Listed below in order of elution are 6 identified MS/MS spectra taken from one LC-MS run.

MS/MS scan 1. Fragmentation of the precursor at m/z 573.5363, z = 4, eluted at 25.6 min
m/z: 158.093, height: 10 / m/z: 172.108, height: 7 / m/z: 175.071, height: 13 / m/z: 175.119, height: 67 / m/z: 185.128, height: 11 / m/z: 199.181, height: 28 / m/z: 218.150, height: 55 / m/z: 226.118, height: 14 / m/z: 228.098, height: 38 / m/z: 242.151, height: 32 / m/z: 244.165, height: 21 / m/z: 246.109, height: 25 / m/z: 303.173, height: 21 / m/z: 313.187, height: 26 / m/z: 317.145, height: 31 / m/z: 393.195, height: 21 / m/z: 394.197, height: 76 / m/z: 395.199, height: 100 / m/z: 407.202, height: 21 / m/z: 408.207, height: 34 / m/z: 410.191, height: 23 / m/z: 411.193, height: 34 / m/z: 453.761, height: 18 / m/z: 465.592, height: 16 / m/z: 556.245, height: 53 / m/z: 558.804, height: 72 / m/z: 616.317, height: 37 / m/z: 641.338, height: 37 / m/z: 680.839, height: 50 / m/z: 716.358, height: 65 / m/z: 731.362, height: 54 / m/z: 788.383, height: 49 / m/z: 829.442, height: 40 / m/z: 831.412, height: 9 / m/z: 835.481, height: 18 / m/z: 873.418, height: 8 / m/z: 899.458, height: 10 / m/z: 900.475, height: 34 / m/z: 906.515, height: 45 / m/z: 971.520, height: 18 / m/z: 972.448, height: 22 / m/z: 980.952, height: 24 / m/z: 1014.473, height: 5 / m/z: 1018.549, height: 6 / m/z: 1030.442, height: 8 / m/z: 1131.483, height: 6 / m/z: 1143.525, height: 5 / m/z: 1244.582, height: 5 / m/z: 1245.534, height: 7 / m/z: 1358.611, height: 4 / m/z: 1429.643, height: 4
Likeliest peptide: RKESSQNTEDSRLNDEAIAK
Match confidence: very likely
Not ruled out: none in contention
Modified residues: none | Chemical formula: C91H155N31O38 | Error: +0.5 ppm | Protein match: Replication factor C subunit 1 (Rfc1, P35601) | Protein's organism: Mus musculus | Observed mass: 2290.116 Da
Annotation:
m/z 218.150: y2
m/z 558.804: y10 2+
m/z 616.317: y11 2+
m/z 680.839: y12 2+
m/z 731.362: y13 2+
m/z 788.383: y14 2+
m/z 980.952: b17 2+
m/z 1245.534: b11-NH3
Probably mixed in: SSAAIQNETPK, 2+, precursor 573.29. Ions: b2 175.071, y2 244.165, b3 246.109, b4 317.145, y6 716.358, y7 829.442, y8 900.475, y9 971.520

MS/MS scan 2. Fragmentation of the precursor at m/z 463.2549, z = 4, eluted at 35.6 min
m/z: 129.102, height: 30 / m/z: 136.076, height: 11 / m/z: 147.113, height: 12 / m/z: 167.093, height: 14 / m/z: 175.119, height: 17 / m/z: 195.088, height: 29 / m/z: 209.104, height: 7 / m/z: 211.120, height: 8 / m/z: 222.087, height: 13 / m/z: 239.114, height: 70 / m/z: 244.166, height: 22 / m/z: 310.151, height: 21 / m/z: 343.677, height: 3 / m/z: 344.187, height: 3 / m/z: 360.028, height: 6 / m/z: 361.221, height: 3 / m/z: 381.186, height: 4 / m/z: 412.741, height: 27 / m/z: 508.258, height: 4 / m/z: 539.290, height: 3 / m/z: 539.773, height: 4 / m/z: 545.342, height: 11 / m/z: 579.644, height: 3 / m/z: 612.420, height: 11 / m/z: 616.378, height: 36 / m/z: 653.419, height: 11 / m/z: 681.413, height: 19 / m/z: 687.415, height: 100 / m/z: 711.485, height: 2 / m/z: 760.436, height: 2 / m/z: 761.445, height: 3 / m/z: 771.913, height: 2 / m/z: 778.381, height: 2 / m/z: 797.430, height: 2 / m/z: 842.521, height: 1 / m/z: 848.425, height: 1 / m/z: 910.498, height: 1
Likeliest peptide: LGHAEQKDEMVPRLVK
Match confidence: very likely
Not ruled out: none in contention
Modified residues: none | Chemical formula: C80H136N24O24S | Error: +1.3 ppm | Protein match: Protein RCC2 (Rcc2, Q8BK67) | Protein's organism: Mus musculus | Observed mass: 1848.990 Da
Annotation:
m/z 129.102: y1-H2O
m/z 147.113: y1
m/z 310.151: b6-NH3 2+
m/z 508.258: b5
m/z 579.644: y15 3+
m/z 612.420: y5
m/z 711.485: y6
m/z 771.913: y13 2+
m/z 842.521: y7

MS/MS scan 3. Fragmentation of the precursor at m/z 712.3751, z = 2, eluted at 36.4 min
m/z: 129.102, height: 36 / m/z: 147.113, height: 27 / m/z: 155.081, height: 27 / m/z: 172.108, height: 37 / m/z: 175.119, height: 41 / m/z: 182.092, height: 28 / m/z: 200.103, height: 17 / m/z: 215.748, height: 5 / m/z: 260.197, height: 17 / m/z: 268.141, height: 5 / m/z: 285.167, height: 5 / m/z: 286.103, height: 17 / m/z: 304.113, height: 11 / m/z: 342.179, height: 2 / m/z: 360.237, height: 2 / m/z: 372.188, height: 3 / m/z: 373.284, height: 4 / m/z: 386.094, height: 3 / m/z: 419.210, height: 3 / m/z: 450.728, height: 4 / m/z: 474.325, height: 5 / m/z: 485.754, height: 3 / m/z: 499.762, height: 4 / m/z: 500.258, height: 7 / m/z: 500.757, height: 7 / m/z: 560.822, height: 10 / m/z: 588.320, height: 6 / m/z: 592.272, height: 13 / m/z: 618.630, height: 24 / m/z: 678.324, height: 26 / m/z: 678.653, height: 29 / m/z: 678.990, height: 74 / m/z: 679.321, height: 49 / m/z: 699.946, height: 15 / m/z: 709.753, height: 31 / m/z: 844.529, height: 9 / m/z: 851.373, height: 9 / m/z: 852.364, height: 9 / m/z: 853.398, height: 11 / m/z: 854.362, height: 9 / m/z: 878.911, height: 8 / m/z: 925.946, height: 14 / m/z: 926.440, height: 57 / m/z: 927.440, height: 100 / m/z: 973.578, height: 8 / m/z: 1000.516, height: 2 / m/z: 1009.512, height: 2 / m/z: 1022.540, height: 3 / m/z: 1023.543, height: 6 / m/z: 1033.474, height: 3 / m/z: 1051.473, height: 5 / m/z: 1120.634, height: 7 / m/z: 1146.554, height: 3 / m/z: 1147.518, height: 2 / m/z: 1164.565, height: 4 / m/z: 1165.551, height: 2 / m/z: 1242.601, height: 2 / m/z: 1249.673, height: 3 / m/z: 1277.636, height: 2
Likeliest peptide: SSEFENKQTLLK
Match confidence: near certain
Not ruled out: none in contention
Modified residues: none | Chemical formula: C62H102N16O22 | Error: +0.1 ppm | Protein match: Serine-protein kinase ATM (Atm, Q62388) | Protein's organism: Mus musculus | Observed mass: 1422.736 Da
Annotation:
m/z 129.102: y1-H2O
m/z 147.113: y1
m/z 260.197: y2
m/z 286.103: b3-H2O
m/z 304.113: b3
m/z 373.284: y3
m/z 474.325: y4
m/z 560.822: y9 2+
m/z 844.529: y7
m/z 973.578: y8
m/z 1033.474: b9-H2O
m/z 1051.473: b9
m/z 1120.634: y9
m/z 1146.554: b10-H2O
m/z 1147.518: b10-NH3
m/z 1164.565: b10
m/z 1249.673: y10
m/z 1277.636: b11

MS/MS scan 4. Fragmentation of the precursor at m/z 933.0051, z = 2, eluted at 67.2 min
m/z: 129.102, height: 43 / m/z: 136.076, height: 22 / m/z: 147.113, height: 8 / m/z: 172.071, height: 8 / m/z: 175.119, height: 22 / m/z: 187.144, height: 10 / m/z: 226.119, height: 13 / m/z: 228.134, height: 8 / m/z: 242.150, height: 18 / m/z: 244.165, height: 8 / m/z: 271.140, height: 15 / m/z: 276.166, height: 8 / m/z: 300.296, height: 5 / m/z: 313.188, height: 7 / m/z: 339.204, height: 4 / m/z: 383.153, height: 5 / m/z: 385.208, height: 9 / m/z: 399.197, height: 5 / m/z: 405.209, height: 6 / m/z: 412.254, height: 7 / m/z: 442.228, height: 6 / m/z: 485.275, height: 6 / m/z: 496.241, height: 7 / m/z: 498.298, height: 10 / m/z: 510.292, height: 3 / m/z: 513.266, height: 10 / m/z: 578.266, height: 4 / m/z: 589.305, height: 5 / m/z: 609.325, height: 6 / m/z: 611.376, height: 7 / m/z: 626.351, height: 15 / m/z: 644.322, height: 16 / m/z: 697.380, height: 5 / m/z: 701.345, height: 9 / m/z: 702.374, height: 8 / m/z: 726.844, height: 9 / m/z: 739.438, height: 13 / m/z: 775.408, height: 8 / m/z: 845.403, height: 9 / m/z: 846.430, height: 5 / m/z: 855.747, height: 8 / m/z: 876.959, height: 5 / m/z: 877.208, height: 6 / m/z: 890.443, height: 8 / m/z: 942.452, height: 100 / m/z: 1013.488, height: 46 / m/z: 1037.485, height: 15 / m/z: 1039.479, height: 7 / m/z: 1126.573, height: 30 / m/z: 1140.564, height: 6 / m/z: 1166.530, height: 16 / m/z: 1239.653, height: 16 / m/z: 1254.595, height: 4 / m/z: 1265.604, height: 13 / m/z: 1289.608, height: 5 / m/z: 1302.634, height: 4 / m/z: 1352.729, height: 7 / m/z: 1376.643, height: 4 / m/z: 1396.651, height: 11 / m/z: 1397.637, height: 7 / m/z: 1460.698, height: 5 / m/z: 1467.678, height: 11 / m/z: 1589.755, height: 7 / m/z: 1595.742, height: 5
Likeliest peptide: LQAEALLLAPGSGPPSSEK
Match confidence: near certain
Not ruled out: none in contention
Modified residues: none | Chemical formula: C82H137N21O28 | Error: +0.8 ppm | Protein match: ATP-dependent DNA helicase DDX11 (Ddx11, Q6AXC6) | Protein's organism: Mus musculus | Observed mass: 1863.996 Da
Annotation:
m/z 129.102: y1-H2O
m/z 147.113: y1
m/z 226.119: internal APG
m/z 242.150: b2
m/z 313.188: b3
m/z 339.204: internal LAPG
m/z 385.208: internal AEAL
m/z 442.228: b4
m/z 485.275: a5
m/z 496.241: b5-NH3
m/z 513.266: b5
m/z 609.325: b6-NH3
m/z 626.351: b6
m/z 644.322: y6
m/z 701.345: y7
m/z 739.438: b7
m/z 845.403: y9
m/z 942.452: y10
m/z 1013.488: y11
m/z 1126.573: y12
m/z 1239.653: y13
m/z 1352.729: y14

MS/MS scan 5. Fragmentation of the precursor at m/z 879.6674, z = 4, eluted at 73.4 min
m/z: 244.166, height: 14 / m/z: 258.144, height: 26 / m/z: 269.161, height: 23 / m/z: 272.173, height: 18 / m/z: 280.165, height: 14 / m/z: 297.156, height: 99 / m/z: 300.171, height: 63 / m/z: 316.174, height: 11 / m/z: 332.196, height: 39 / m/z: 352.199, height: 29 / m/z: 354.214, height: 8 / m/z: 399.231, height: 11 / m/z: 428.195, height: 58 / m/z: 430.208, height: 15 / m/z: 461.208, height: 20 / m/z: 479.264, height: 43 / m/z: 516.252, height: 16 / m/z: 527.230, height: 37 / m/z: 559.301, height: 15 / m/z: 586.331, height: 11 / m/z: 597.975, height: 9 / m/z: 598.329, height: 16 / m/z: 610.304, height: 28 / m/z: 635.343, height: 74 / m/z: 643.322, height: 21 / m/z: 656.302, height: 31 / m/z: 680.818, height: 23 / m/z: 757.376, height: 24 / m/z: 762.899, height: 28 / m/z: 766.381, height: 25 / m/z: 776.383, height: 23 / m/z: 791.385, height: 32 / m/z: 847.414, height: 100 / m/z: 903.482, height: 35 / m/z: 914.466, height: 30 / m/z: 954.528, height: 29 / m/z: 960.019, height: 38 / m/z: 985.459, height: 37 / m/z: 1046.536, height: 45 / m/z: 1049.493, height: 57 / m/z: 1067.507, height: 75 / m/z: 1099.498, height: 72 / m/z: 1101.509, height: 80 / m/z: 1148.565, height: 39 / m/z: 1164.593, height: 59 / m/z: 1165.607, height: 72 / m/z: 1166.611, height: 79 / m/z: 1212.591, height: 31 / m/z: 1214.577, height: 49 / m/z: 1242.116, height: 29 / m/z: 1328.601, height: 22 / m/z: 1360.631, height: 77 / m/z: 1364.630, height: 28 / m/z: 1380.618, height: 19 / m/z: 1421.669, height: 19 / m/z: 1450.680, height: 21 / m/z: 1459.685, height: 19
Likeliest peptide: SKPGAAM[Oxidation]VEM[Oxidation]ADGYAVDRAITHLNNNFMFGQK
Match confidence: very likely
Not ruled out: none in contention
Modified residues: oxidation on M7 and oxidation on M10 | Chemical formula: C151H235N43O48S3 | Error: -0.8 ppm | Protein match: Heterogeneous nuclear ribonucleoprotein L (Hnrnpl, Q8R081) | Protein's organism: Mus musculus | Observed mass: 3514.640 Da
Annotation:
m/z 258.144: y2-NH3
m/z 297.156: internal PGAA
m/z 332.196: y3
m/z 352.199: b4-H2O
m/z 354.214: internal KPGA
m/z 479.264: y4
m/z 610.304: y5
m/z 757.376: y6
m/z 985.459: y8
m/z 1049.493: y28 3+
m/z 1099.498: y9
m/z 1148.565: y20 2+
m/z 1212.591: y10
m/z 1450.680: y12

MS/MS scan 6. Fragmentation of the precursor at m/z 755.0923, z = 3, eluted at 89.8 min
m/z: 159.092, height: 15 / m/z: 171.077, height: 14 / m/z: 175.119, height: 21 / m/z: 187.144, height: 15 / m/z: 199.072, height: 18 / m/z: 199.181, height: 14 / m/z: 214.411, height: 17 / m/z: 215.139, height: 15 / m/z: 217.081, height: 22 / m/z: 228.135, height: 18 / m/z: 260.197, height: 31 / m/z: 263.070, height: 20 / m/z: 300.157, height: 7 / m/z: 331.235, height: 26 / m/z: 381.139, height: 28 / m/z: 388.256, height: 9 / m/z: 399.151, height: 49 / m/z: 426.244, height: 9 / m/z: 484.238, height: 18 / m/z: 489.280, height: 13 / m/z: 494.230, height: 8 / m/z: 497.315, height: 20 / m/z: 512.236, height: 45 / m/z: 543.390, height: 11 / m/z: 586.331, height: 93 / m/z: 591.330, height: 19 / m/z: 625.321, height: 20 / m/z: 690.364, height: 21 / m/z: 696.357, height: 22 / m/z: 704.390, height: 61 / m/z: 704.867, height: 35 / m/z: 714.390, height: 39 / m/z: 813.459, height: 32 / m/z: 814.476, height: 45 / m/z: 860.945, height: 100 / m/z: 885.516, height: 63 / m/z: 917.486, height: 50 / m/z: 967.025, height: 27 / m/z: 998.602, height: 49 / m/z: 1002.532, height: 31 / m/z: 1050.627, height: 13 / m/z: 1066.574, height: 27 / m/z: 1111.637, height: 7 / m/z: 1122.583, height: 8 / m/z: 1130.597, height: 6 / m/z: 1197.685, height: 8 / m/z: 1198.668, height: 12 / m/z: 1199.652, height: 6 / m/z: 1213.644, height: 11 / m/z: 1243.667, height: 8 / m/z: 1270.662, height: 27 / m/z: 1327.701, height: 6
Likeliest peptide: RSLYALFSQFGHVVDIVALK
Match confidence: very likely
Not ruled out: none in contention
Modified residues: none | Chemical formula: C107H167N27O27 | Error: +1.1 ppm | Protein match: U2 small nuclear ribonucleoprotein B'' (Snrpb2, Q9CQI7) | Protein's organism: Mus musculus | Observed mass: 2262.255 Da
Annotation:
m/z 260.197: y2
m/z 331.235: y3
m/z 426.244: b7 2+
m/z 497.315: y9 2+
m/z 543.390: y5
m/z 591.330: b5
m/z 860.945: b15 2+
m/z 917.486: b16 2+
m/z 967.025: b17 2+
m/z 1002.532: b18 2+
m/z 1050.627: y10
m/z 1066.574: b9
m/z 1197.685: y11
m/z 1213.644: b10
m/z 1270.662: b11

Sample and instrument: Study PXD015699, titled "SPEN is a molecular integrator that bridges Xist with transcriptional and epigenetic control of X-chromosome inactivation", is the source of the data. The sample was prepared from Mus musculus. Recorded for this sample: material: nuclear extract; extract: GFP-trap immunoprecipitate. Digestion: trypsin. The instrument in this experiment was Q Exactive HF-X; ions were fragmented by HCD.